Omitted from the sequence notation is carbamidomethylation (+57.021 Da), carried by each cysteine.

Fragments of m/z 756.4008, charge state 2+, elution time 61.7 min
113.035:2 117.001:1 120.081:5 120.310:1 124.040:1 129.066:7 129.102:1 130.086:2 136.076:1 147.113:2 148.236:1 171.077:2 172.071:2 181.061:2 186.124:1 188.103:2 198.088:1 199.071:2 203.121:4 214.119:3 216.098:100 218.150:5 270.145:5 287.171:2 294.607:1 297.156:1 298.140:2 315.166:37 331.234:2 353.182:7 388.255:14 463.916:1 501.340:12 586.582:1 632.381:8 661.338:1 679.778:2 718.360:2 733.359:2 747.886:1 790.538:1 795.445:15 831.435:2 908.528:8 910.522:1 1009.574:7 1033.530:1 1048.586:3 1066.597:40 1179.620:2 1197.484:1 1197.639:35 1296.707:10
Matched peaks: 147.11 y1; 218.15 y2; 331.23 y3; 388.26 y4; 501.34 y5; 632.38 y6; 795.45 y7; 908.53 y8; 1009.57 y9; 1066.60 y10; 1197.64 y11; 1296.71 y12; 216.10 b2; 315.17 b3; 129.10 y1-H2O; 130.09 y1-NH3; 1048.59 y10-H2O; 1179.62 y11-H2O; 198.09 b2-H2O; 199.07 b2-NH3; 297.16 b3-H2O; 298.14 b3-NH3; 188.10 a2; 287.17 a3; 747.89 precursor-NH3++; 186.12 internal NV-CO; 214.12 internal NV; 136.08 imm(Y)
Proposed sequence: TNVMGTLYMLGLAK, 0.99
Modifications: none | Precursor error: -1.1 ppm | Protein's organism: Synechocystis sp. | Neutral mass: 1510.787 Da

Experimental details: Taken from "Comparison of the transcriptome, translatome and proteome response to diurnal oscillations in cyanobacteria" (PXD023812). The sample originates from Synechocystis sp. PCC 6803 substr. GT-I. Sample conditions: strain: PCC 6803 substrain GT-I; material: cells; medium: BG-11; setting: turbidostat photobioreactor, artificial day-night light regime, 7% CO2. Cleaved with trypsin. Mass spectrometer Q Exactive HF, fragmentation HCD.